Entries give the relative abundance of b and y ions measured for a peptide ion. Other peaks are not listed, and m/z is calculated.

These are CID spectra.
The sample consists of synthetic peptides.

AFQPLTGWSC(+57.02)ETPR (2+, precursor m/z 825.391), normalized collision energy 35
272.17 : 6 <y(2)>,
347.17 : 10 <b(3)>,
373.22 : 5 <y(3)>,
444.22 : 1 <b(4)>,
468.21 : 1 <y(7)^2>,
496.72 : 1 <y(8)^2>,
502.26 : 2 <y(4)>,
547.24 : 2 <y(9)^2>,
557.31 : 5 <b(5)>,
603.78 : 1 <y(10)^2>,
652.31 : 68 <y(11)^2>,
658.36 : 13 <b(6)>,
662.29 : 9 <y(5)>,
715.38 : 5 <b(7)>,
716.34 : 31 <y(12)^2>,
749.32 : 26 <y(6)>,
789.87 : 2 <y(13)^2>,
901.46 : 12 <b(8)>,
935.40 : 12 <y(7)>,
988.49 : 5 <b(9)>,
992.43 : 40 <y(8)>,
1093.47 : 24 <y(9)>,
1148.52 : 1 <b(10)>,
1206.56 : 2 <y(10)>,
1277.56 : 5 <b(11)>,
1303.61 : 100 <y(11)>,
1378.61 : 8 <b(12)>,
1431.67 : 1 <y(12)>,
1475.66 : 1 <b(13)>

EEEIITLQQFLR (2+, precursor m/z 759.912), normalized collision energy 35
259.09 : 2 <b(2)>,
288.20 : 8 <y(2)>,
388.14 : 9 <b(3)>,
402.74 : 1 <y(6)^2>,
435.27 : 18 <y(3)>,
453.26 : 1 <y(7)^2>,
501.22 : 18 <b(4)>,
509.81 : 2 <y(8)^2>,
563.33 : 28 <y(4)>,
566.35 : 2 <y(9)^2>,
614.30 : 23 <b(5)>,
630.87 : 4 <y(10)^2>,
691.39 : 56 <y(5)>,
695.39 : 3 <y(11)^2>,
715.35 : 21 <b(6)>,
804.47 : 28 <y(6)>,
828.43 : 12 <b(7)>,
905.52 : 100 <y(7)>,
956.49 : 8 <b(8)>,
1018.60 : 50 <y(8)>,
1084.55 : 7 <b(9)>,
1131.69 : 7 <y(9)>,
1231.62 : 8 <b(10)>,
1260.73 : 3 <y(10)>,
1344.70 : 13 <b(11)>,
1389.77 : 1 <y(11)>

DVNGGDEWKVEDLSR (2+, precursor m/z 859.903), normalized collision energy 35
262.15 : 1 <y(2)>,
329.15 : 2 <b(3)>,
375.24 : 25 <y(3)>,
386.17 : 2 <b(4)>,
443.19 : 1 <b(5)>,
490.26 : 13 <y(4)>,
501.22 : 2 <b(9)^2>,
516.78 : 2 <y(8)^2>,
550.75 : 1 <b(10)^2>,
558.22 : 3 <b(6)>,
581.30 : 2 <y(9)^2>,
615.28 : 2 <b(11)^2>,
619.30 : 28 <y(5)>,
638.81 : 4 <y(10)^2>,
667.32 : 6 <y(11)^2>,
687.26 : 5 <b(7)>,
695.83 : 18 <y(12)^2>,
718.37 : 42 <y(6)>,
729.33 : 4 <b(13)^2>,
752.85 : 34 <y(13)^2>,
772.85 : 6 <b(14)^2>,
802.39 : 100 <y(14)^2>,
846.47 : 27 <y(7)>,
873.34 : 6 <b(8)>,
1001.43 : 3 <b(9)>,
1032.55 : 30 <y(8)>,
1100.50 : 13 <b(10)>,
1161.59 : 18 <y(9)>,
1229.54 : 9 <b(11)>,
1276.62 : 4 <y(10)>,
1333.64 : 5 <y(11)>,
1344.57 : 20 <b(12)>,
1390.66 : 9 <y(12)>,
1457.65 : 1 <b(13)>,
1504.70 : 2 <y(13)>,
1544.69 : 3 <b(14)>

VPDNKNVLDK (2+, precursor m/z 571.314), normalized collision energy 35
197.13 : 1 <b(2)>,
262.14 : 4 <y(2)>,
312.16 : 2 <b(3)>,
334.67 : 1 <b(6)^2>,
375.22 : 3 <y(3)>,
384.21 : 1 <b(7)^2>,
415.74 : 8 <y(7)^2>,
426.20 : 2 <b(4)>,
440.75 : 1 <b(8)^2>,
473.25 : 13 <y(8)^2>,
474.29 : 2 <y(4)>,
498.26 : 3 <b(9)^2>,
521.78 : 100 <y(9)^2>,
554.29 : 3 <b(5)>,
588.34 : 4 <y(5)>,
668.34 : 1 <b(6)>,
716.43 : 3 <y(6)>,
767.40 : 3 <b(7)>,
830.47 : 8 <y(7)>,
880.49 : 6 <b(8)>,
945.50 : 10 <y(8)>,
995.52 : 8 <b(9)>,
1042.55 : 3 <y(9)>

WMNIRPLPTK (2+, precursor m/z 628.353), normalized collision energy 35
248.16 : 5 <y(2)>,
278.18 : 1 <y(5)^2>,
318.13 : 12 <b(2)>,
345.21 : 41 <y(3)>,
351.18 : 1 <b(5)^2>,
356.23 : 2 <y(6)^2>,
399.71 : 4 <b(6)^2>,
412.77 : 2 <y(7)^2>,
432.17 : 12 <b(3)>,
456.25 : 3 <b(7)^2>,
458.30 : 4 <y(4)>,
469.79 : 25 <y(8)^2>,
504.78 : 7 <b(8)^2>,
535.31 : 22 <y(9)^2>,
545.25 : 6 <b(4)>,
555.30 : 36 <b(9)^2>,
555.35 : 36 <y(5)>,
701.36 : 40 <b(5)>,
711.45 : 27 <y(6)>,
798.41 : 7 <b(6)>,
824.54 : 17 <y(7)>,
911.49 : 100 <b(7)>,
938.58 : 74 <y(8)>,
1008.54 : 2 <b(8)>,
1069.62 : 12 <y(9)>,
1109.59 : 34 <b(9)>

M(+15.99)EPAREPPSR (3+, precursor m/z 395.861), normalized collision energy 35
175.12 : 1 <y(1)>,
180.11 : 1 <y(3)^2>,
228.63 : 4 <y(4)^2>,
262.15 : 1 <y(2)>,
277.09 : 10 <b(2)>,
293.15 : 1 <y(5)^2>,
301.14 : 1 <b(5)^2>,
359.20 : 10 <y(3)>,
365.66 : 8 <b(6)^2>,
371.20 : 2 <y(6)^2>,
406.72 : 4 <y(7)^2>,
414.19 : 2 <b(7)^2>,
445.18 : 1 <b(4)>,
455.25 : 100 <y(8)^2>,
456.26 : 56 <y(4)>,
462.72 : 1 <b(8)^2>,
519.77 : 8 <y(9)^2>,
585.30 : 1 <y(5)>,
601.28 : 1 <b(5)>,
730.32 : 1 <b(6)>,
827.37 : 1 <b(7)>

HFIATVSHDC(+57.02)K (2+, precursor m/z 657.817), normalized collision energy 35
285.13 : 47 <b(2)>,
307.14 : 27 <y(2)>,
323.63 : 1 <y(5)^2>,
335.19 : 1 <b(6)^2>,
373.17 : 1 <y(6)^2>,
398.22 : 12 <b(3)>,
422.17 : 6 <y(3)>,
423.69 : 1 <y(7)^2>,
447.24 : 1 <b(8)^2>,
459.21 : 2 <y(8)^2>,
469.26 : 9 <b(4)>,
504.75 : 3 <b(9)^2>,
515.75 : 1 <y(9)^2>,
559.23 : 7 <y(4)>,
570.30 : 7 <b(5)>,
584.76 : 16 <b(10)^2>,
589.29 : 30 <y(10)^2>,
646.26 : 22 <y(5)>,
669.37 : 6 <b(6)>,
745.33 : 11 <y(6)>,
756.40 : 4 <b(7)>,
846.38 : 23 <y(7)>,
893.46 : 5 <b(8)>,
917.41 : 58 <y(8)>,
1008.49 : 52 <b(9)>,
1030.50 : 100 <y(9)>,
1168.52 : 2 <b(10)>,
1177.57 : 16 <y(10)>

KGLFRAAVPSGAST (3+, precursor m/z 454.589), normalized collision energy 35
186.12 : 1 <b(2)>,
207.10 : 8 <y(2)>,
278.13 : 1 <y(3)>,
299.21 : 1 <b(3)>,
335.16 : 1 <y(4)>,
337.21 : 1 <b(6)^2>,
372.73 : 1 <b(7)^2>,
422.19 : 7 <y(5)>,
422.26 : 7 <b(8)^2>,
446.28 : 1 <b(4)>,
458.75 : 1 <y(10)^2>,
470.79 : 1 <b(9)^2>,
514.31 : 7 <b(10)^2>,
519.24 : 3 <y(6)>,
532.28 : 1 <y(11)^2>,
542.82 : 13 <b(11)^2>,
578.34 : 73 <b(12)^2>,
602.38 : 1 <b(5)>,
617.33 : 1 <y(13)^2>,
618.31 : 1 <y(7)>,
621.85 : 100 <b(13)^2>,
760.38 : 1 <y(9)>,
843.52 : 1 <b(8)>,
1027.60 : 1 <b(10)>

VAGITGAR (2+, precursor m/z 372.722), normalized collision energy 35
171.11 : 35 <b(2)>,
175.12 : 22 <y(1)>,
228.13 : 7 <b(3)>,
246.16 : 3 <y(2)>,
259.16 : 3 <y(5)^2>,
287.67 : 4 <y(6)^2>,
303.18 : 18 <y(3)>,
323.19 : 8 <y(7)^2>,
341.22 : 50 <b(4)>,
404.23 : 78 <y(4)>,
442.27 : 13 <b(5)>,
499.29 : 4 <b(6)>,
517.31 : 7 <y(5)>,
570.32 : 3 <b(7)>,
574.33 : 100 <y(6)>,
645.37 : 14 <y(7)>

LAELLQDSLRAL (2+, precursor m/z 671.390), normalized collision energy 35
203.14 : 1 <y(2)>,
314.17 : 5 <b(3)>,
337.70 : 1 <y(6)^2>,
359.24 : 12 <y(3)>,
401.72 : 1 <y(7)^2>,
427.26 : 10 <b(4)>,
458.27 : 1 <y(8)^2>,
472.32 : 6 <y(4)>,
514.81 : 2 <y(9)^2>,
540.34 : 14 <b(5)>,
559.36 : 10 <y(5)>,
570.32 : 100 <b(10)^2>,
579.33 : 5 <y(10)^2>,
605.84 : 66 <b(11)^2>,
614.85 : 2 <y(11)^2>,
674.38 : 1 <y(6)>,
783.42 : 5 <b(7)>,
802.44 : 24 <y(7)>,
870.46 : 3 <b(8)>,
915.53 : 12 <y(8)>,
983.54 : 6 <b(9)>,
1028.61 : 5 <y(9)>,
1139.64 : 14 <b(10)>,
1157.65 : 2 <y(10)>,
1210.68 : 2 <b(11)>,
1228.69 : 1 <y(11)>

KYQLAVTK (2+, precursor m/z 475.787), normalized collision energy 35
147.11 : 3 <y(1)>,
248.16 : 12 <y(2)>,
267.16 : 1 <b(4)^2>,
292.17 : 7 <b(2)>,
302.68 : 1 <b(5)^2>,
330.21 : 1 <y(6)^2>,
347.23 : 5 <y(3)>,
352.21 : 1 <b(6)^2>,
402.73 : 3 <b(7)^2>,
411.74 : 3 <y(7)^2>,
418.27 : 8 <y(4)>,
420.22 : 2 <b(3)>,
531.35 : 13 <y(5)>,
533.31 : 3 <b(4)>,
604.35 : 4 <b(5)>,
659.41 : 39 <y(6)>,
703.41 : 20 <b(6)>,
804.46 : 17 <b(7)>,
822.47 : 100 <y(7)>

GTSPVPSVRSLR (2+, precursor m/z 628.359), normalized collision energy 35
175.12 : 1 <y(1)>,
246.11 : 2 <b(3)>,
288.20 : 7 <y(2)>,
343.16 : 8 <b(4)>,
359.22 : 2 <y(6)^2>,
375.24 : 22 <y(3)>,
407.75 : 62 <y(7)^2>,
441.25 : 1 <b(9)^2>,
442.23 : 11 <b(5)>,
457.28 : 6 <y(8)^2>,
484.76 : 2 <b(10)^2>,
505.81 : 100 <y(9)^2>,
531.34 : 17 <y(4)>,
539.28 : 3 <b(6)>,
541.30 : 32 <b(11)^2>,
549.32 : 41 <y(10)^2>,
599.85 : 14 <y(11)^2>,
717.44 : 7 <y(6)>,
725.38 : 2 <b(8)>,
814.49 : 75 <y(7)>,
881.48 : 19 <b(9)>,
913.56 : 6 <y(8)>,
968.52 : 11 <b(10)>,
1010.61 : 14 <y(9)>,
1081.60 : 87 <b(11)>,
1097.64 : 2 <y(10)>